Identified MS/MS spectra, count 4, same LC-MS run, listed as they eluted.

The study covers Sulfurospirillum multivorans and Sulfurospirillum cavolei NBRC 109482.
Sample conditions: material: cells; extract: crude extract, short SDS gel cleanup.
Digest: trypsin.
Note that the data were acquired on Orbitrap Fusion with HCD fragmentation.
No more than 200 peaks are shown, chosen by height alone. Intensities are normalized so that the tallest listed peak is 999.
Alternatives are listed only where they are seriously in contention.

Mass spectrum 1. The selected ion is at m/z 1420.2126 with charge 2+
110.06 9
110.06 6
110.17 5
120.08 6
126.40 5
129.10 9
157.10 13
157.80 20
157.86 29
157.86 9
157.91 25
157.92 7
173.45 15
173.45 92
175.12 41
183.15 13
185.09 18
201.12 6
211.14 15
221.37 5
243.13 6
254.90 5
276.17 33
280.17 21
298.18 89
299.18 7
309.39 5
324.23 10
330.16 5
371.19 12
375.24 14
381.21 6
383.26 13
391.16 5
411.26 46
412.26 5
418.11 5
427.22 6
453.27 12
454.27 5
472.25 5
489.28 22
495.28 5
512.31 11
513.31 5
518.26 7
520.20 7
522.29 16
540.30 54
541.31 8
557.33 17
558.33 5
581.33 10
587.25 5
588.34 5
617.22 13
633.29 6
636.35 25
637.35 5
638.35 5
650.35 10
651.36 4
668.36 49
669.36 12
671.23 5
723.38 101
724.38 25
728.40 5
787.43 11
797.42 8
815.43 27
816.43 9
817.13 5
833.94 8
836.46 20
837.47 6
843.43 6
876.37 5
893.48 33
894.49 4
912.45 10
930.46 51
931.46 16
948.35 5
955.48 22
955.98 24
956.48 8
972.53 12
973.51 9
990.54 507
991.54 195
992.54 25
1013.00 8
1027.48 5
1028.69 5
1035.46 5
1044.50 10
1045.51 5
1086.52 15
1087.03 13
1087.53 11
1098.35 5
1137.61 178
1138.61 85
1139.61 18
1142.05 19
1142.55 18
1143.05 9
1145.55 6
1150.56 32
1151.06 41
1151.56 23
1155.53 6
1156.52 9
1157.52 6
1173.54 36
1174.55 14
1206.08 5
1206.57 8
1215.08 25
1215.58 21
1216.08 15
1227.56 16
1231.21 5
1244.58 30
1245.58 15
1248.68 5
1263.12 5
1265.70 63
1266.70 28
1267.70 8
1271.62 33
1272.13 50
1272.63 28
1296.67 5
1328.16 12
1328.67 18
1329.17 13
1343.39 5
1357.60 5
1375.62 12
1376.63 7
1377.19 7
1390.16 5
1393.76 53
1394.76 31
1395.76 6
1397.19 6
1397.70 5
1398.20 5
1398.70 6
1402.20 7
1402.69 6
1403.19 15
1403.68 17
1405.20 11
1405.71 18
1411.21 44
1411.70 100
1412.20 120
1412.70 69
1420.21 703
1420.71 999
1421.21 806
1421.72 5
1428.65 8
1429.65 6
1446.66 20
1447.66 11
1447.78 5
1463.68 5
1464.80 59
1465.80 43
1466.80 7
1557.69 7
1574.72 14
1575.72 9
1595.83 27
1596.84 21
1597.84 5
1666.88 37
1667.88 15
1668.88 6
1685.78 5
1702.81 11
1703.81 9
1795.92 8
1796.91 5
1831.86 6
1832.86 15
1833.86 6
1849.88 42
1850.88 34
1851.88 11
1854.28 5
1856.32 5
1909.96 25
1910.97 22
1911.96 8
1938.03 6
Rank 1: SPILEQFDNEAMAQKFPGLSFNVTR
ID confidence: 0.99
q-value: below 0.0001
Observed mass: 2838.411 Da
Order not fixed by the main ion series: S1-P2
Fragment assignments: {"1420.71": "precursor^2+ isotope", "1421.21": "precursor^2+ 2nd isotope", "1420.21": "precursor^2+", "990.54": "y(9)", "991.54": "y(9) isotope", "1137.61": "y(10)", "1412.20": "precursor-NH3^2+ isotope", "723.38": "y(6)", "1411.70": "precursor-NH3^2+", "298.18": "b(3)", "1138.61": "y(10) isotope", "1412.70": "precursor-NH3^2+ 2nd isotope", "1265.70": "y(11)", "1464.80": "y(13)", "540.30": "b(5)", "1393.76": "y(12)", "930.46": "b(8)", "1272.13": "y(22)^2+ isotope", "668.36": "b(6)", "411.26": "b(4)", "1411.21": "precursor-H2O^2+", "1465.80": "y(13) isotope", "1849.88": "b(16)", "175.12": "y(1)", "1151.06": "y(20)^2+ isotope", "1666.88": "y(15)", "1173.54": "b(10)", "1850.88": "b(16) isotope", "893.48": "y(8)", "1271.62": "y(22)^2+", "276.17": "y(2)", "1150.56": "y(20)^2+", "1394.76": "y(12) isotope", "1244.58": "b(11)", "1272.63": "y(22)^2+ 2nd isotope", "1266.70": "y(11) isotope", "815.43": "b(7)", "1595.83": "y(14)", "1909.96": "y(17)", "1215.08": "y(21)^2+", "724.38": "y(6) isotope", "992.54": "y(9) 2nd isotope", "636.35": "y(5)", "955.98": "y(17)^2+ isotope", "1151.56": "y(20)^2+ 2nd isotope", "489.28": "y(4)", "955.48": "y(17)^2+", "1910.97": "y(17) isotope", "280.17": "b(3)-H2O", "1596.84": "y(14) isotope", "1215.58": "y(21)^2+ isotope", "1446.66": "b(13)", "836.46": "y(7)", "1142.05": "y(20)-NH3^2+", "185.09": "b(2)", "1139.61": "y(10) 2nd isotope", "1328.67": "y(23)^2+ isotope", "1142.55": "y(20)-NH3^2+ isotope", "931.46": "b(8) isotope", "522.29": "b(5)-H2O", "1227.56": "b(11)-NH3", "1216.08": "y(21)^2+ 2nd isotope", "211.14": "int(PI)", "1086.52": "y(19)^2+", "1667.88": "y(15) isotope", "1832.86": "b(16)-NH3", "1245.58": "b(11) isotope", "375.24": "y(3)", "1174.55": "b(10) isotope", "1574.72": "b(14)", "1329.17": "y(23)^2+ 2nd isotope", "183.15": "int(PI-CO)", "1087.03": "y(19)^2+ isotope", "157.10": "a(2)", "383.26": "a(4)", "371.19": "int(LEQ)", "669.36": "b(6) isotope", "972.53": "y(9)-H2O", "453.27": "int(PILE)", "1328.16": "y(23)^2+", "1375.62": "b(12)", "1702.81": "b(15)", "512.31": "a(5)", "1087.53": "y(19)^2+ 2nd isotope", "787.43": "a(7)", "1851.88": "b(16) 2nd isotope", "1447.66": "b(13) isotope", "650.35": "b(6)-H2O", "581.33": "int(PILEQ)", "912.45": "b(8)-H2O", "1044.50": "b(9)", "324.23": "int(PIL)", "1703.81": "b(15) isotope", "1575.72": "b(14) isotope", "973.51": "y(9)-NH3", "1156.52": "b(10)-NH3", "1143.05": "y(20)-NH3^2+ 2nd isotope", "816.43": "b(7) isotope", "1795.92": "y(16)", "541.31": "b(5) isotope", "1267.70": "y(11) 2nd isotope", "833.94": "y(15)^2+", "797.42": "b(7)-H2O", "1428.65": "b(13)-H2O", "1911.96": "y(17) 2nd isotope", "1206.57": "y(21)-H2O^2+ isotope", "1013.00": "y(18)^2+", "956.48": "y(17)^2+ 2nd isotope", "1376.63": "b(12) isotope", "299.18": "b(3) isotope", "518.26": "int(LEQF)", "1557.69": "b(14)-NH3", "1466.80": "y(13) 2nd isotope", "520.20": "int(EQFD)", "1395.76": "y(12) 2nd isotope", "1668.88": "y(15) 2nd isotope", "837.47": "y(7) isotope", "243.13": "int(LE)", "120.08": "imm(F)", "1145.55": "a(10)", "1157.52": "b(10)-NH3 isotope", "1429.65": "b(13)-H2O isotope", "1833.86": "b(16)-NH3 isotope", "1155.53": "b(10)-H2O", "201.12": "int(LS)", "1831.86": "b(16)-H2O", "472.25": "y(4)-NH3", "1248.68": "y(11)-NH3", "1206.08": "y(21)-H2O^2+", "1597.84": "y(14) 2nd isotope", "412.26": "b(4) isotope", "1357.60": "b(12)-H2O", "1796.91": "y(16) isotope", "1685.78": "b(15)-NH3", "1263.12": "y(22)-NH3^2+", "1045.51": "b(9) isotope", "454.27": "int(PILE) isotope", "1421.72": "precursor^2+ 3rd isotope", "391.16": "int(QFD)", "1027.48": "b(9)-NH3", "728.40": "int(PILEQF)", "513.31": "a(5) isotope", "637.35": "y(5) isotope", "894.49": "y(8) isotope", "651.36": "b(6)-H2O isotope"}

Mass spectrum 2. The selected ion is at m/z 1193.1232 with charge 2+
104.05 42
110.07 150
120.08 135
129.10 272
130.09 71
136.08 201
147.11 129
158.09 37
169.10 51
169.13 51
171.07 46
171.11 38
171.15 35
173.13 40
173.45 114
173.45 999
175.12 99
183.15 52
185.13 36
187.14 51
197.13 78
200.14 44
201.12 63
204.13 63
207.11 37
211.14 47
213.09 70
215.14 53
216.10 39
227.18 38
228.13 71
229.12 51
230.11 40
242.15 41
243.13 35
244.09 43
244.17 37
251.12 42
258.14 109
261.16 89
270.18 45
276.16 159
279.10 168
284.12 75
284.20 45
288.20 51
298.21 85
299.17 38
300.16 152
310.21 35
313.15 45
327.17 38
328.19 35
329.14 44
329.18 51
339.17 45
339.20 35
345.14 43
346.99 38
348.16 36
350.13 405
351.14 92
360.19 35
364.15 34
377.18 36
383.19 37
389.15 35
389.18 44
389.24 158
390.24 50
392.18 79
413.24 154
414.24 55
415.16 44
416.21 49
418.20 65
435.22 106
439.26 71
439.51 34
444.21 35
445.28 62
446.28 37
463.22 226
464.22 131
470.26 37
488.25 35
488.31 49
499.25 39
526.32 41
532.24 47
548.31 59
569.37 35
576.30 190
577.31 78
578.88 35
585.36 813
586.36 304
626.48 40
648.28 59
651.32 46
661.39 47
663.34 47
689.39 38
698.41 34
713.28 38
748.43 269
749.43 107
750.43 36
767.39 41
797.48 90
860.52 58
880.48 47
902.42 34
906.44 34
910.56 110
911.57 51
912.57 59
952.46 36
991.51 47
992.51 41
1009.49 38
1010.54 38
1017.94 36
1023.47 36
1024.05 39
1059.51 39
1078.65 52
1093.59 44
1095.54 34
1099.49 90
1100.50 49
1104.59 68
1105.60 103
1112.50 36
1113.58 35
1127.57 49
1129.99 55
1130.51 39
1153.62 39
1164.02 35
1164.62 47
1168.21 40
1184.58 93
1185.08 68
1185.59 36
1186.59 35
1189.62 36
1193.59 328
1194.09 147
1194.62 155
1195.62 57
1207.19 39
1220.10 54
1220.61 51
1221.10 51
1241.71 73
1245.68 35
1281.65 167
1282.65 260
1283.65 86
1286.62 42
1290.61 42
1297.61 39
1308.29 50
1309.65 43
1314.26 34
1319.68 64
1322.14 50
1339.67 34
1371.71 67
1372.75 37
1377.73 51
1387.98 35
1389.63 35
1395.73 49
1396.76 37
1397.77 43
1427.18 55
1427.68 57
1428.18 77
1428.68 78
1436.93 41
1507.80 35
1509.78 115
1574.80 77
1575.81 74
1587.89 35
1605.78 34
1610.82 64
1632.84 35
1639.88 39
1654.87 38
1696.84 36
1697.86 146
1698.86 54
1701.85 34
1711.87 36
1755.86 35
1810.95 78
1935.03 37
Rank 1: YDAILLSTNISGQNFYPVIEK
ID confidence: 0.99
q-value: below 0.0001
Observed mass: 2384.232 Da
Order not fixed by the main ion series: Y1-D2, S7-N9, S11-F15
Fragment assignments: {"585.36": "y(5)", "350.13": "b(3)", "586.36": "y(5) isotope", "129.10": "y(1)-H2O", "748.43": "y(6)", "1282.65": "y(11) isotope", "463.22": "b(4)", "136.08": "imm(Y)", "576.30": "b(5)", "279.10": "b(2)", "1281.65": "y(11)", "276.16": "y(2)", "389.24": "y(3)", "413.24": "int(DAIL)", "300.16": "int(DAI)", "120.08": "imm(F)", "464.22": "b(4) isotope", "147.11": "y(1)", "258.14": "y(2)-H2O", "749.43": "y(6) isotope", "435.22": "a(4)", "351.14": "b(3) isotope", "1283.65": "y(11) 2nd isotope", "298.21": "int(AIL)", "577.31": "b(5) isotope", "439.26": "int(PVIE)", "130.09": "y(1)-NH3", "1104.59": "b(10)", "548.31": "a(5)", "414.24": "int(DAIL) isotope", "329.18": "int(TNI)", "390.24": "y(3) isotope", "488.31": "y(4)", "416.21": "int(LSTN)", "661.39": "a(6)", "991.51": "b(9)", "992.51": "b(9) isotope", "689.39": "b(6)", "750.43": "y(6) 2nd isotope", "1696.84": "y(15)", "310.21": "int(PVI)", "360.19": "int(YPV)"}

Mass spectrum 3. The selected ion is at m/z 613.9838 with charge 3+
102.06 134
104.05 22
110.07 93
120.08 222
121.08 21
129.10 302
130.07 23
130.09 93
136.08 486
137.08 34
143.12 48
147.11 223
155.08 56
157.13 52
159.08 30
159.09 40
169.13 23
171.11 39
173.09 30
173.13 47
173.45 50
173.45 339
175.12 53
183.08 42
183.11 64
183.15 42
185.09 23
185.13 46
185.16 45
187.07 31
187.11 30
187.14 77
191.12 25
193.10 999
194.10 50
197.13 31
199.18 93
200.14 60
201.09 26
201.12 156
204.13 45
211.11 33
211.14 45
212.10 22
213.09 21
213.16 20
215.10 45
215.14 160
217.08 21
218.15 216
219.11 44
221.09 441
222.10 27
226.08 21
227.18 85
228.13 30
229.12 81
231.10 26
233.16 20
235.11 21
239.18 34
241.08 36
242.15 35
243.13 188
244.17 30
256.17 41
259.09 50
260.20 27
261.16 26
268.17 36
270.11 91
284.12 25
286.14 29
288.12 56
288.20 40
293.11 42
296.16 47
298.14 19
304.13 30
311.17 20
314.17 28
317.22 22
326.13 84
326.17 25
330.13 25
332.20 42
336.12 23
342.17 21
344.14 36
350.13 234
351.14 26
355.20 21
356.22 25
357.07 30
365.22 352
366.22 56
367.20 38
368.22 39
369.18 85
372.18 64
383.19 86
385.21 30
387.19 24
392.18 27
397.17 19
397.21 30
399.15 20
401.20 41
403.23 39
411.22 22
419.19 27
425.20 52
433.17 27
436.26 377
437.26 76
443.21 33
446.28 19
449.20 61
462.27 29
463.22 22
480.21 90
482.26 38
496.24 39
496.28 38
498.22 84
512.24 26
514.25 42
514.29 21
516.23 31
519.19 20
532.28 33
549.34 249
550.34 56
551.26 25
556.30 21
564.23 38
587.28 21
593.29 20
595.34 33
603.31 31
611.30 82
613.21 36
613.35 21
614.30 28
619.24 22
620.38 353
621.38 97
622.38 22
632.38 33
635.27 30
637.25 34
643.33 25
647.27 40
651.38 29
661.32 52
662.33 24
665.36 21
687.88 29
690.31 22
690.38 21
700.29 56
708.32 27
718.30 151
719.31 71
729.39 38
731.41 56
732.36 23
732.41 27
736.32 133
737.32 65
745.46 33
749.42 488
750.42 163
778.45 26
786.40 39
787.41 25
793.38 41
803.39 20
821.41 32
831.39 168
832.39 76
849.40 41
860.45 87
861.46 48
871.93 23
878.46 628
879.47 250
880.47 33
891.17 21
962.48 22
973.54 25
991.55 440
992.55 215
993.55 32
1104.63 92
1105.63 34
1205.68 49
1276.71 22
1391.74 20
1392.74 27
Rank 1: GYEVDATILEEALAFAK
ID confidence: 0.99
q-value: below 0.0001
Observed mass: 1838.930 Da
Order not fixed by the main ion series: G1-Y2
Fragment assignments: {"193.10": "a(2)", "878.46": "y(8)", "749.42": "y(7)", "136.08": "imm(Y)", "221.09": "b(2)", "991.55": "y(9)", "436.26": "y(4)", "620.38": "y(6)", "365.22": "y(3)", "129.10": "y(1)-H2O", "879.47": "y(8) isotope", "549.34": "y(5)", "350.13": "b(3)", "147.11": "y(1)", "120.08": "imm(F)", "218.15": "y(2)", "992.55": "y(9) isotope", "243.13": "int(LE)", "831.39": "b(8)-H2O", "750.42": "y(7) isotope", "215.14": "int(TI)", "201.12": "y(2)-NH3", "718.30": "b(7)-H2O", "102.06": "imm(E)", "736.32": "b(7)", "621.38": "y(6) isotope", "199.18": "int(IL-CO)", "130.09": "y(1)-NH3", "1104.63": "y(10)", "270.11": "int(DAT-H2O)", "860.45": "y(8)-H2O", "227.18": "int(IL)", "326.13": "int(EVD-H2O)", "229.12": "int(EV)", "187.14": "int(TI-CO)", "437.26": "y(4) isotope", "832.39": "b(8)-H2O isotope", "719.31": "b(7)-H2O isotope", "737.32": "b(7) isotope", "183.11": "y(3)^2+", "372.18": "int(LEE)", "449.20": "b(4)", "200.14": "y(2)-H2O", "288.12": "int(DAT)", "366.22": "y(3) isotope", "155.08": "int(AT-H2O)", "550.34": "y(5) isotope", "731.41": "y(7)-H2O", "157.13": "int(AL-CO)", "259.09": "int(EE)", "194.10": "a(2) isotope", "1205.68": "y(11)", "861.46": "y(8)-H2O isotope", "296.16": "int(EAL-H2O)", "185.13": "int(AL)", "215.10": "int(VD)", "219.11": "int(AF)", "332.20": "int(LAF)", "183.08": "int(EA-H2O)", "293.11": "int(YE)", "401.20": "int(DATI)", "849.40": "b(8)", "256.17": "int(ALA)", "403.23": "int(ALAF)", "564.23": "b(5)", "496.28": "y(9)^2+", "344.14": "int(EVD)", "241.08": "int(EE-H2O)", "137.08": "imm(Y) isotope", "1105.63": "y(10) isotope", "211.11": "int(EV-H2O)", "880.47": "y(8) 2nd isotope", "443.21": "int(LEEA)", "993.55": "y(9) 2nd isotope", "197.13": "int(TI-H2O)", "187.07": "int(DA)", "635.27": "b(6)", "187.11": "int(VD-CO)", "385.21": "int(EALA)", "173.09": "int(AT)", "159.08": "int(DA-CO)", "286.14": "int(VDA)", "314.17": "int(EAL)", "732.41": "y(7)-H2O isotope", "1392.74": "y(13) isotope", "708.32": "a(7)", "392.18": "int(YEV)", "222.10": "b(2) isotope", "201.09": "int(EA)", "231.10": "int(EE-CO)", "351.14": "b(3) isotope", "330.13": "int(EEA)", "356.22": "int(ILE)", "191.12": "int(AF-CO)", "973.54": "y(9)-H2O", "387.19": "int(VDAT)", "1276.71": "y(12)", "622.38": "y(6) 2nd isotope", "962.48": "b(9)", "121.08": "imm(F) isotope", "1391.74": "y(13)"}

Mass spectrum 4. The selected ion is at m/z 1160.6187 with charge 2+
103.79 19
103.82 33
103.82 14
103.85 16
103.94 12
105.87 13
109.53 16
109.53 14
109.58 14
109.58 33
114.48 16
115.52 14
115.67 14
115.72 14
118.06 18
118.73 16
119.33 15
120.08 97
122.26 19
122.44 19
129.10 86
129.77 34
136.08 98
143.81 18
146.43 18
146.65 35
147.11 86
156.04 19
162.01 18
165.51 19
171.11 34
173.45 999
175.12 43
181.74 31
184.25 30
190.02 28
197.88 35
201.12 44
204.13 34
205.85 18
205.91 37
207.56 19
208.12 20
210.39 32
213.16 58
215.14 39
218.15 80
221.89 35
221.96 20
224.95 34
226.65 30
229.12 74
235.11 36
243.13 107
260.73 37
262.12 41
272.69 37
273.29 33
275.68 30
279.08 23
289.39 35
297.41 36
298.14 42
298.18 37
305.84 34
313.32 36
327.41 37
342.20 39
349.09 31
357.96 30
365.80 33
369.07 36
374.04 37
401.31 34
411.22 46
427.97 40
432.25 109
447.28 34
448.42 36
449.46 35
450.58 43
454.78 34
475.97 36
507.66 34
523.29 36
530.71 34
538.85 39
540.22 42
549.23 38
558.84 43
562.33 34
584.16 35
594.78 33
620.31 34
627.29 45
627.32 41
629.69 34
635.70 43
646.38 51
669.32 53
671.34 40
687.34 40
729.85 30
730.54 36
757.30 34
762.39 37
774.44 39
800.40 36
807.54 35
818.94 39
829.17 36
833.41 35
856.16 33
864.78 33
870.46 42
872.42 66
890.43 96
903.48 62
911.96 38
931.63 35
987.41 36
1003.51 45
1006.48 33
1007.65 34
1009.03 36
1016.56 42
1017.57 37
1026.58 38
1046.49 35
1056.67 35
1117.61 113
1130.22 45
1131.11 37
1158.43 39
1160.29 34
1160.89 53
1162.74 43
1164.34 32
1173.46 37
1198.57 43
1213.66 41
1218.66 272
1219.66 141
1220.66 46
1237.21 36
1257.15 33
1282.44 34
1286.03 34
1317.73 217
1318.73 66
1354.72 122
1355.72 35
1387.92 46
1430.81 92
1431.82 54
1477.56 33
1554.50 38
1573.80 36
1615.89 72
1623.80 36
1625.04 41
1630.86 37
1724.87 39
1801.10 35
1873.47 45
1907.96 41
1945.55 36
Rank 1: EIVESFNALVTTLEQTIVDAK
ID confidence: 0.98
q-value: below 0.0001
Observed mass: 2319.223 Da
Order not fixed by the main ion series: E1-I2, E4-F6, N7-A8, T16-I17, V18-D19
Fragment assignments: {"1218.66": "y(11)", "1317.73": "y(12)", "1219.66": "y(11) isotope", "1117.61": "y(10)", "432.25": "y(4)", "243.13": "b(2)", "120.08": "imm(F)", "890.43": "b(8)", "1430.81": "y(13)", "147.11": "y(1)", "129.10": "y(1)-H2O", "218.15": "y(2)", "1615.89": "y(15)", "872.42": "b(8)-H2O", "1318.73": "y(12) isotope", "903.48": "y(8)", "1431.82": "y(13) isotope", "646.38": "y(6)", "1220.66": "y(11) 2nd isotope", "1003.51": "b(9)", "201.12": "y(2)-NH3", "1016.56": "y(9)", "687.34": "b(6)-H2O", "342.20": "b(3)", "215.14": "a(2)", "774.44": "y(7)", "1017.57": "y(9) isotope"}